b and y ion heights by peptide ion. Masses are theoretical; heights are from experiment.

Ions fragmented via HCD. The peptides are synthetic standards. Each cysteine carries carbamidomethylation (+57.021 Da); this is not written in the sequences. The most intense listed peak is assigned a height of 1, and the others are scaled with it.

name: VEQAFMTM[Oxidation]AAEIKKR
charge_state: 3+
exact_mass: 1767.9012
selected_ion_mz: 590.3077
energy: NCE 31
ions:
  175.119: 0.550  # y1
  229.118: 1.000  # b2
  303.214: 0.150  # y2
  357.177: 0.400  # b3
  372.740: 0.450  # y6++
  408.259: 0.100  # y7++
  428.214: 0.150  # b4
  431.309: 0.250  # y3
  481.776: 0.200  # y8++
  532.300: 0.800  # y9++
  544.393: 0.200  # y4
  597.820: 0.750  # y10++
  671.354: 0.800  # y11++
  673.436: 0.200  # y5
  706.873: 0.850  # y12++
  744.473: 0.250  # y6
  770.902: 0.600  # y13++
  815.510: 0.300  # y7
  835.424: 0.200  # y14++
  962.545: 0.100  # y8
  1063.593: 0.150  # y9
  1194.633: 0.100  # y10

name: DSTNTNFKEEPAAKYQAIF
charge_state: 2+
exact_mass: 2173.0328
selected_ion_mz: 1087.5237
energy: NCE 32
ions:
  203.066: 0.190  # b2
  279.170: 0.160  # y2
  418.157: 0.190  # b4
  519.205: 0.390  # b5
  641.329: 0.120  # y5
  769.424: 0.250  # y6
  780.316: 0.400  # b7
  848.894: 0.380  # b15++
  912.924: 0.460  # b16++
  948.442: 0.420  # b17++
  1004.984: 0.120  # b18++
  1008.551: 0.460  # y9
  1037.453: 0.540  # b9
  1137.594: 0.130  # y10
  1166.496: 1.000  # b10
  1334.586: 0.160  # b12
  1394.731: 0.140  # y12
  1405.623: 0.350  # b13

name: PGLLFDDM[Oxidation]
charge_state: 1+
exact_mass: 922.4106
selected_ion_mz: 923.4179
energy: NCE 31
ions:
  155.081: 0.270  # b2
  166.053: 0.100  # y1
  268.166: 1.000  # b3
  281.080: 0.220  # y2
  381.250: 0.490  # b4
  396.107: 0.120  # y3
  528.318: 0.230  # b5
  543.176: 0.240  # y4
  643.345: 0.340  # b6
  656.260: 0.090  # y5
  758.372: 0.230  # b7
  769.344: 0.020  # y6
  826.365: 0.010  # y7

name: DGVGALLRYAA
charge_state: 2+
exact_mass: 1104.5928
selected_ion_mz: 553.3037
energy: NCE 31
ions:
  161.092: 0.040  # y2
  173.056: 0.080  # b2
  272.124: 0.140  # b3
  324.155: 0.010  # y3
  329.146: 0.070  # b4
  391.730: 0.040  # b8++
  400.183: 0.080  # b5
  467.279: 0.010  # y9++
  480.257: 0.130  # y4
  513.267: 0.030  # b6
  593.341: 0.280  # y5
  706.425: 0.300  # y6
  777.462: 0.160  # y7
  782.452: 0.070  # b8
  834.483: 1.000  # y8
  933.552: 0.020  # y9
  945.515: 0.050  # b9

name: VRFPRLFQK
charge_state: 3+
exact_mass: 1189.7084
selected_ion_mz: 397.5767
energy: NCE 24
ions:
  147.113: 0.210  # y1
  256.177: 0.020  # b2
  275.171: 0.010  # y2
  328.703: 0.090  # b5++
  385.245: 0.070  # b6++
  403.245: 0.030  # b3
  458.779: 0.470  # b7++
  468.277: 0.070  # y7++
  522.809: 1.000  # b8++
  535.324: 0.020  # y4

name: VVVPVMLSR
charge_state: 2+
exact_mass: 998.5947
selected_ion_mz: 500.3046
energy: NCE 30
ions:
  175.119: 0.040  # y1
  199.144: 0.680  # b2
  262.151: 0.020  # y2
  298.213: 0.070  # b3
  351.702: 0.490  # y6++
  375.235: 0.030  # y3
  401.236: 0.120  # y7++
  506.276: 0.140  # y4
  605.344: 0.090  # y5
  702.397: 1.000  # y6
  801.465: 0.240  # y7
  900.534: 0.020  # y8

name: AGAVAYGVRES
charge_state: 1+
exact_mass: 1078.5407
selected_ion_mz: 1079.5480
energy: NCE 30
ions:
  200.103: 0.230  # b3
  299.171: 0.510  # b4
  370.208: 1.000  # b5
  391.194: 0.470  # y3
  490.262: 0.180  # y4
  533.272: 0.250  # b6
  547.283: 0.300  # y5
  590.293: 0.470  # b7
  689.362: 0.340  # b8
  710.347: 0.190  # y6
  781.384: 0.170  # y7
  845.463: 0.680  # b9
  951.489: 0.150  # y9
  974.505: 0.870  # b10

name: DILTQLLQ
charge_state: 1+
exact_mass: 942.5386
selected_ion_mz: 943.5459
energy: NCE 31
ions:
  147.076: 0.200  # y1
  229.118: 0.670  # b2
  260.160: 0.130  # y2
  342.202: 1.000  # b3
  443.250: 0.240  # b4
  571.309: 0.280  # b5
  684.393: 0.350  # b6

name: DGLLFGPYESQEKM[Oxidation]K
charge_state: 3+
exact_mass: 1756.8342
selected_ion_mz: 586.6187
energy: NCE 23
ions:
  173.056: 0.020  # b2
  286.140: 0.350  # b3
  399.224: 0.100  # b4
  546.292: 0.040  # b5
  578.271: 0.080  # y9++
  606.782: 0.460  # y10++
  680.316: 1.000  # y11++
  736.858: 0.650  # y12++
  766.376: 0.020  # y6
  793.400: 0.030  # y13++

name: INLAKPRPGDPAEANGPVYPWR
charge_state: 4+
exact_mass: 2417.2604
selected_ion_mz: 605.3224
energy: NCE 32
ions:
  175.119: 0.150  # y1
  228.134: 0.370  # b2
  229.629: 0.160  # y3++
  311.161: 0.070  # y4++
  341.218: 0.200  # b3
  361.198: 0.080  # y2
  409.221: 0.300  # y6++
  412.255: 0.110  # b4
  437.732: 0.040  # y7++
  453.917: 0.010  # b13+++
  458.251: 1.000  # y3
  531.806: 0.200  # b10++
  534.618: 0.060  # b16+++
  540.350: 0.010  # b5
  580.333: 0.060  # b11++
  615.851: 0.230  # b12++
  621.314: 1.000  # y4
  678.838: 0.010  # y12++
  680.373: 0.410  # b13++
  693.357: 0.020  # y19+++
  715.891: 0.260  # b14++
  720.383: 0.350  # y5
  736.352: 0.030  # y13++
  772.913: 0.100  # b15++
  801.423: 0.230  # b16++
  817.436: 0.320  # y6
  874.457: 0.140  # y7
  899.484: 0.040  # b18++
  988.500: 0.040  # y8
  1062.605: 0.100  # b10